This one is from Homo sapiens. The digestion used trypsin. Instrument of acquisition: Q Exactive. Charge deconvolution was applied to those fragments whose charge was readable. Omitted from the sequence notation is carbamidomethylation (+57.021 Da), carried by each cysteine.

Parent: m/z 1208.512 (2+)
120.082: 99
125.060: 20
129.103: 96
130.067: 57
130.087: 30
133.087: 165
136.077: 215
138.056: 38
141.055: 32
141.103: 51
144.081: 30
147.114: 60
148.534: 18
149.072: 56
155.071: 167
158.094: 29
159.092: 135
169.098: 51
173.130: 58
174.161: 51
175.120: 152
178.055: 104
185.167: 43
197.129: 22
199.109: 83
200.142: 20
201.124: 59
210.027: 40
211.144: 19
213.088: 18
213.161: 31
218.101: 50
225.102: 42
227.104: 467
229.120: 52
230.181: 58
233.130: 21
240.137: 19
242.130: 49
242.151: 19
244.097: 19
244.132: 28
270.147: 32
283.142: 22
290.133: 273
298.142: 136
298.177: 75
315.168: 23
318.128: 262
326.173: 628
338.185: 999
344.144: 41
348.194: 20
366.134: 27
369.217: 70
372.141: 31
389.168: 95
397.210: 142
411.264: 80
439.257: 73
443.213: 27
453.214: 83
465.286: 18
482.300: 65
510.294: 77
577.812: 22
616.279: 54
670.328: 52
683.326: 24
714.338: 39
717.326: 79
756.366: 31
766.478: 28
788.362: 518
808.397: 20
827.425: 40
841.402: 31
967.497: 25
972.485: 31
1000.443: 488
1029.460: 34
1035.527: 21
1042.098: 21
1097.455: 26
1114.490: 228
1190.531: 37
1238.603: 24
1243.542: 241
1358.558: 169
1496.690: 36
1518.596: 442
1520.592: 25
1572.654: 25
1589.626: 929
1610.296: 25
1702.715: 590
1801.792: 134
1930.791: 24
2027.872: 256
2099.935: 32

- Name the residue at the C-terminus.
  Arginine (R).

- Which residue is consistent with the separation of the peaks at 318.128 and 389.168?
  The separation is 71.040, consistent with alanine (A) at residue mass 71.037.

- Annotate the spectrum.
  175.120 is y1 +R, 338.185 is y2 +Y, 453.214 is y3 +D, 616.279 is y4 +Y, 717.326 is y5 +T, 788.362 is y6 +A, 1000.443 is y8 +PD, 1114.490 is y9 +N, 1243.542 is y10 +E, 1358.558 is y11 +D, 1518.596 is y12 +C, 1589.626 is y13 +A, 1702.715 is y14 +I, 1801.792 is y15 +V, 2027.872 is y17 +PE, 318.128 is b2 +WM, 389.168 is b3 +A, 714.338 is b6 +PEV, 827.425 is b7 +I, 158.094 is y1-NH3, 1097.455 is y9-NH3, 290.133 is a2, 141.103 is AP-CO internal, 169.098 is AP internal, 185.167 is VI-CO internal, 199.109 is PE-CO internal, 201.124 is EV-CO internal, 213.088 is PD internal, 213.161 is VI internal, 227.104 is PE internal, 229.120 is EV internal, 244.097 is EN internal, 298.142 is APE internal, 326.173 is PEV internal, 397.210 is APEV internal, 439.257 is PEVI internal, 510.294 is PEVIA internal, 670.328 is PEVIAC internal, 136.077 is immonium Y, 159.092 is immonium W

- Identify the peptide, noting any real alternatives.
  - WMAPEVIACDENPDATYDYR 0.99

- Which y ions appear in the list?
  y1, y2, y3, y4, y5, y6, y8, y9, y10, y11, y12, y13, y14, y15 and y17.